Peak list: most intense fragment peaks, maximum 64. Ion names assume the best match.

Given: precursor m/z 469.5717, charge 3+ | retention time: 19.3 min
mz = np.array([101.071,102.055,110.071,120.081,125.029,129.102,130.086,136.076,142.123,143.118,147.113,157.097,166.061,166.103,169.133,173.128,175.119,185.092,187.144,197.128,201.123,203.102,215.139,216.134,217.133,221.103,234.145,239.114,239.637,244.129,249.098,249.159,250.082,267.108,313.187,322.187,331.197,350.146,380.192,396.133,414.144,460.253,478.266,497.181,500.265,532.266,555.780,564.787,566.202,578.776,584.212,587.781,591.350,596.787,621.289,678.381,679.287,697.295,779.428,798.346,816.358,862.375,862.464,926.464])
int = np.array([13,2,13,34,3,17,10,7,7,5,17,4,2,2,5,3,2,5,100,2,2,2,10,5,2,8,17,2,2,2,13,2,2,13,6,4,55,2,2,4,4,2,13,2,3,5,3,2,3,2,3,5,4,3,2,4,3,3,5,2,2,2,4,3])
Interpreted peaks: {"102.055": "imm. E", "110.071": "imm. H", "120.081": "imm. F", "129.102": "y1-H2O", "130.086": "y1-NH3", "147.113": "y1", "157.097": "y3-H2O++", "166.103": "y3++", "173.128": "internal SL-CO", "185.092": "internal PS", "187.144": "a2", "197.128": "b2-H2O", "201.123": "internal SL", "215.139": "b2", "216.134": "y2-H2O", "234.145": "y2", "239.114": "internal EH-CO", "239.637": "y4++", "249.098": "internal EH-H2O", "267.108": "internal EH", "313.187": "y3-H2O", "331.197": "y3", "380.192": "internal IEH", "396.133": "internal EHM[+15.9949]-H2O", "414.144": "internal EHM[+15.9949]", "460.253": "y4-H2O", "478.266": "y4", "500.265": "y9-CH4SO++", "532.266": "y9++", "564.787": "y10-CH4SO++", "587.781": "y10-H2O++", "591.350": "y5", "596.787": "y10++", "678.381": "y6", "779.428": "y7", "798.346": "b7-H2O", "816.358": "b7", "862.464": "y8-CH4SO", "926.464": "y8"}
Candidate: TIEHM[+15.9949]TSLFPSK, 99%
PTMs: oxidation on M5 | Molecular formula: C62H99N15O20S | Monoisotopic mass: 1405.6912 Da | Precursor error: +1.5 ppm | Matched intensity: 82% | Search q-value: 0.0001 | Source protein: Diaminopimelate epimerase (dapF, C7GD72) | Residues: 185-196 | Protein's organism: Roseburia intestinalis

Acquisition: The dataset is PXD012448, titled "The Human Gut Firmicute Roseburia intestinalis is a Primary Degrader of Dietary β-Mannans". The sample material stems from Roseburia intestinalis L1-82. The study asks how the gut Firmicute Roseburia intestinalis degrades dietary β-mannans. Cultures grown on YCFA with glucose or acetylated galactoglucomannan (AcGGM) as sole carbon source were compared by label-free proteomics of gel-fractionated proteins. Recorded for this sample: strain: L1-82; genome: PRJNA30005; medium: YCFA with 0.5% glucose; time: mid-exponential phase. Enzymatic digestion was performed using trypsin. Instrument and fragmentation method: Q Exactive, HCD.